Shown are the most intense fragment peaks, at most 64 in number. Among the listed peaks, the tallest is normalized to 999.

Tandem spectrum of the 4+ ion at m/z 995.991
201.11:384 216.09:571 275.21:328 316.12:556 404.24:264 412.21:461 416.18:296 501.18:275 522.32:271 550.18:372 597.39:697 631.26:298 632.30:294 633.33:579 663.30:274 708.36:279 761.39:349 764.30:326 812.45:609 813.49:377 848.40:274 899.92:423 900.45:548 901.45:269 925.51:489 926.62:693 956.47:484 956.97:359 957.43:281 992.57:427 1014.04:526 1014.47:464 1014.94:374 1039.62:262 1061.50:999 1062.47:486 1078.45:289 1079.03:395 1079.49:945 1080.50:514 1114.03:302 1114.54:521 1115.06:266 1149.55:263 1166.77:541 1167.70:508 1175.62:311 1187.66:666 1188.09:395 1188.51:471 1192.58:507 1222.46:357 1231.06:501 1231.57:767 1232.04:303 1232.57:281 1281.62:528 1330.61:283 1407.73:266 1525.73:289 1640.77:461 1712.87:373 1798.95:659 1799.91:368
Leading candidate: KFQDLSEGSSISQLSFAEDISADEDDQILSQGKHKK
Chance of being right: 99%
Monoisotopic mass: 3979.9287 Da
Bond coverage: 22 of 35
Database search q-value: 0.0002
Source protein: Ribosomal RNA processing protein 1 homolog B (RRP1B, Q14684)
Location: 330-365
Taxon: Homo sapiens
Measured neutral mass: 3979.935 Da
Order not fixed by the main ion series: K1-Q3, D4-E7, G8-S9, S12-Q13, S21-A22, E24-D25, Q27-I28, S30-Q31, G32-K33
Interpreted peaks: y2 at 275.21 | b3 at 404.24 | y3 at 412.21 | b4-H2O at 501.18 | y4-H2O at 522.32 | y5 at 597.39 | b12-H2O^2+ at 631.26 | y6-NH3 at 708.36 | y7 at 812.45 | y7 M+1 at 813.49 | b7 at 848.40 | y16^2+ at 899.92 | y8 at 925.51 | y17^2+ at 956.47 | b9 at 992.57 | y18^2+ at 1014.04 | b10-H2O at 1061.50 | b10-H2O M+1 at 1062.47 | y19^2+ at 1079.03 | b10 at 1079.49 | b10 M+1 at 1080.50 | y20^2+ at 1114.54 | y10 at 1166.77 | y21^2+ at 1187.66 | b11 at 1192.58 | y22^2+ at 1231.57 | y11 at 1281.62 | b13 at 1407.73 | y13 at 1525.73 | y14 at 1640.77 | y16 at 1798.95 | y16 M+1 at 1799.91

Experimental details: Derived from Homo sapiens. The sample: strain: HEK293A; material: cells; genotype: co-transfected NTD-RRP1B and CTD-PP1g split TurboID; treatment: biotin labeling; time: 4 h biotin labeling; extract: streptavidin affinity purification, on-bead digestion. Enzymatic digestion was performed using trypsin. Spectra were acquired by HCD fragmentation; the instrument was LTQ Orbitrap. The fragment scans are low resolution (about ±0.5 m/z).